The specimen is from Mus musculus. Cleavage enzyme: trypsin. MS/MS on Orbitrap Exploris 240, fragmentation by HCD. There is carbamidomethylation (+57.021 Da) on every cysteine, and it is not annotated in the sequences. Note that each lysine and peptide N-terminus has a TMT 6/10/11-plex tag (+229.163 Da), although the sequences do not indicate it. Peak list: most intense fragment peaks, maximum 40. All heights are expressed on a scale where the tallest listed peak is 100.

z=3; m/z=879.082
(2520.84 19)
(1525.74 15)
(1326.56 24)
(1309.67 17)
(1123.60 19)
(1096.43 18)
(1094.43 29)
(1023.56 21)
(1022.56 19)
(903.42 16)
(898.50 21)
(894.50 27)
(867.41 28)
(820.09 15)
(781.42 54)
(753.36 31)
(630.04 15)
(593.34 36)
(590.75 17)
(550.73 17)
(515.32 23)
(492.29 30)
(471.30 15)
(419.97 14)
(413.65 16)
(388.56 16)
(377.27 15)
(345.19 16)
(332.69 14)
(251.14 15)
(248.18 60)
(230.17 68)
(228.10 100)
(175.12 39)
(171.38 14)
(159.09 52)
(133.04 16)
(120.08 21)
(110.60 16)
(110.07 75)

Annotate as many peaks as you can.
imm(H) = 110.07 | imm(C(cam)) = 133.04 | imm(W) = 159.09 | y1 = 175.12 | intact tag = 230.17 | b2 = 492.29 | y4 = 515.32 | b3 = 593.34 | b4 = 753.36 | y6 = 781.42 | b5 = 867.41 | y7 = 894.50 | y8 = 1022.56 | y8 iso1 = 1023.56 | y9 = 1123.60 | y10 = 1309.67 | b9 = 1326.56 | y12 = 1525.74

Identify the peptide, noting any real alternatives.
VYTCNNESEWTQIHENIIR, probability 0.99

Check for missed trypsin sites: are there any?
None.